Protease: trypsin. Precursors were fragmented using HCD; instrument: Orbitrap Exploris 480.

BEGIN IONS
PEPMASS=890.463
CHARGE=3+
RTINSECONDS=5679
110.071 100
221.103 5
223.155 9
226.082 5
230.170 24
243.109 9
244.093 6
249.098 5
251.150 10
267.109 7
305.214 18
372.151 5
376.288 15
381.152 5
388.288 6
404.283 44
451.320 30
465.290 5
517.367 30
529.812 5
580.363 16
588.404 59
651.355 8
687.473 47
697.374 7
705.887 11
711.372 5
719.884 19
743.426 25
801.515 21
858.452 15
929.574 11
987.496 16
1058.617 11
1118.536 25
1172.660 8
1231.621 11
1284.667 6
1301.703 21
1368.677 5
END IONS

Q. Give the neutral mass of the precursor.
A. The value is 2668.367 Da, the product of (m/z − 1.00728) and 3.

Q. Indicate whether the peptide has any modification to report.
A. Yes, report a TMTpro tag on the N-terminus and a TMTpro tag on K17.

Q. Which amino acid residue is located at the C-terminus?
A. K, that is, lysine.

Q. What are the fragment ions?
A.
Imm-H 110.071
internal-HL-CO 223.155
internal-EN-H2O 226.082
internal-NQ 243.109
internal-EN 244.093
internal-EH-H2O 249.098
internal-HL 251.150
internal-EH 267.109
tag ion 305.214
internal-NQE 372.151
a1 376.288
internal-NEH 381.152
b1 404.283
y1 451.320
b2 517.367
y2 580.363
b3 588.404
b4 687.473
b10-NH3^2 711.372
b10^2 719.884
y3 743.426
b5 801.515
y4 858.452
b6 929.574
y5 987.496
b7 1058.617
y6 1118.536
b8 1172.660
y7 1231.621
b9-NH3 1284.667
b9 1301.703
y8 1368.677

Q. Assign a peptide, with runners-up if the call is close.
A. [TMTpro]-VLAVNQENEHLMEDYEK[TMTpro] [0.99]

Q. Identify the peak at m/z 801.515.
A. m/z 801.515 is identified as b5, representing the first 5 residues (VLAVN), charge 1+.